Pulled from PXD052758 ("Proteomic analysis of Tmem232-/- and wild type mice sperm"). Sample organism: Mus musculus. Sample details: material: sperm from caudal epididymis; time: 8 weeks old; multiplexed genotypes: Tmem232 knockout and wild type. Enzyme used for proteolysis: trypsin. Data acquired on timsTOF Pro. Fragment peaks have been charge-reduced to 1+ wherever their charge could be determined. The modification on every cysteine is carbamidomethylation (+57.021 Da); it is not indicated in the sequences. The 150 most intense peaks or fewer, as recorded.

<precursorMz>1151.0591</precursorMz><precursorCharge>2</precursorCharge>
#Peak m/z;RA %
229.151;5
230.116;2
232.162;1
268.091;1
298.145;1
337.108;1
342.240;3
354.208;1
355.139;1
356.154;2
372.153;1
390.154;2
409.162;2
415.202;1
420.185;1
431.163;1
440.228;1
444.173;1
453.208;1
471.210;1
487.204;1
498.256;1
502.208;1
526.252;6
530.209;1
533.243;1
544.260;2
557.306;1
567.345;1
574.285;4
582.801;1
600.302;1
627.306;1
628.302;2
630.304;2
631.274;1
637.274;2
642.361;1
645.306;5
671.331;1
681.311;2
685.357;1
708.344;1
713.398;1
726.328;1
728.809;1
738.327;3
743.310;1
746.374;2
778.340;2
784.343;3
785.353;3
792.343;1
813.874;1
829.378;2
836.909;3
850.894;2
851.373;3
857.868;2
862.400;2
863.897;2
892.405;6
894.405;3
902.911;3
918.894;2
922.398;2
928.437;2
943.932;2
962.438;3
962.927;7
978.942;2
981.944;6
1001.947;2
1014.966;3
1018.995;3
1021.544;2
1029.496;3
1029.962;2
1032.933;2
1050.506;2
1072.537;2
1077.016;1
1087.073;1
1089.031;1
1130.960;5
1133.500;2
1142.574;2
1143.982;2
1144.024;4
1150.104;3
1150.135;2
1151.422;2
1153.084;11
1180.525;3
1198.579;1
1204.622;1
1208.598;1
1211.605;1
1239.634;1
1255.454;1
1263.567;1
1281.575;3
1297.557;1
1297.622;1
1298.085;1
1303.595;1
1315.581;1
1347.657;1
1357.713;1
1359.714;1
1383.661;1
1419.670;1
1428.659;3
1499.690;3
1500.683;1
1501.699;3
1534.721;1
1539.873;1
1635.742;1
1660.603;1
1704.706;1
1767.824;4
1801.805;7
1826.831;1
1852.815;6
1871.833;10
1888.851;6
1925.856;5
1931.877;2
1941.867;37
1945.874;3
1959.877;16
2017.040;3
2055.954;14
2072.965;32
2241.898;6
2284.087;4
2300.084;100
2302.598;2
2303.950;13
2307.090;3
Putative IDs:
#1 EVESVTPEHCIFASNTSALPI - secure
Intensity explained: 34%
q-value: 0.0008
Protein match: Trifunctional enzyme subunit alpha, mitochondrial (Hadha, Q8BMS1)
Organism: Mus musculus
Observed mass: 2300.104 Da
Peptide ends: one end was not made by the enzyme
Order not fixed by the main ion series: E1-V5, P7-I11, S14-N15, P20-I21
Annotation:
y2: 229.151
y3: 342.240
b5-H2O: 526.252
b5: 544.260
b6-H2O: 627.306
int PEHCI: 637.274
b6: 645.306
int PEHCIF: 784.343
b15 2+: 850.894
b16-H2O 2+: 892.405
b20-NH3 2+: 1077.016
b11-H2O: 1263.567
b11: 1281.575
b12: 1428.659
b13: 1499.690
b13 iso1: 1500.683
b16: 1801.805
b17-NH3: 1871.833
b17: 1888.851
a18: 1931.877
b18-H2O: 1941.867
b18: 1959.877
b19-NH3: 2055.954
b19: 2072.965